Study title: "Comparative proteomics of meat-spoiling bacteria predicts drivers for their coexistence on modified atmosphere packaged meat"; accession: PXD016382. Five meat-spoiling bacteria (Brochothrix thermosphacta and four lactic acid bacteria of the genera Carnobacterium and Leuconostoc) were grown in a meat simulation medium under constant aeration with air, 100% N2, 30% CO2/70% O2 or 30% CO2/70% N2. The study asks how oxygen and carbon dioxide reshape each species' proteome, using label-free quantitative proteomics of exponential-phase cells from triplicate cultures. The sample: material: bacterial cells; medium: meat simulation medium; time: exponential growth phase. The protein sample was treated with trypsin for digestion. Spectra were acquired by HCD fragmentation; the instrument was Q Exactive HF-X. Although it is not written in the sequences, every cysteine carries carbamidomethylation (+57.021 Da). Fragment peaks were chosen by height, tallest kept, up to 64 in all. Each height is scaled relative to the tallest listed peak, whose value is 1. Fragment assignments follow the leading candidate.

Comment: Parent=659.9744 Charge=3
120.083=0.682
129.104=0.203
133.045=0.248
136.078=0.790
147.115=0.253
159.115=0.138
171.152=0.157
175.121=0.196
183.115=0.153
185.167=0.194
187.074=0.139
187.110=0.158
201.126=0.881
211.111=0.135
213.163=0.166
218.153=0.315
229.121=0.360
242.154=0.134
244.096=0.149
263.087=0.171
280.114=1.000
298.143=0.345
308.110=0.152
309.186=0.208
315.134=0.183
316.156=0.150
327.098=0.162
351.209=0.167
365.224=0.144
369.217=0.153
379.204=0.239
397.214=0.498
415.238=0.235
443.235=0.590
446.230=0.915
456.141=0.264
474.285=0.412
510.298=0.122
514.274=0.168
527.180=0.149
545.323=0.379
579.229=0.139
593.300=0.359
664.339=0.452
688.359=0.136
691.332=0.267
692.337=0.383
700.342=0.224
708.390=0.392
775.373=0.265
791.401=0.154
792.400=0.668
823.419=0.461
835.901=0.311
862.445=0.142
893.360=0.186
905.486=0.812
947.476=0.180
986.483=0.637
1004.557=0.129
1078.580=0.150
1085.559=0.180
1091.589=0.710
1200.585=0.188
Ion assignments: 175.12 [y1]; 474.29 [y5]; 545.32 [y6]; 708.39 [y7]; 823.42 [y8]; 986.48 [y9]; 1085.56 [y10]; 1200.59 [y11]; 700.34 [y13++]; 835.90 [y16++]; 308.11 [b2]; 579.23 [b5]; 893.36 [b8]; 691.33 [y13-H2O++]; 133.05 [a1]; 280.11 [a2]; 315.13 [AQD internal]; 120.08 [Imm-F]; 136.08 [Imm-Y]
Best hit: CFN[+0.9840]GVAQDVYDYAGGGKR - very likely, 95%
Mods: deamidation on N3
Formula: C85H124N24O29S
Calculated monoisotopic mass: 1976.8687 Da
Explained intensity: 36%
Backbone bonds with an ion: 10 of 17
Precursor neutral mass: 1976.901 Da
Residues the ladder does not order: C1-F2, N3-V5, A6-Q7, G14-K17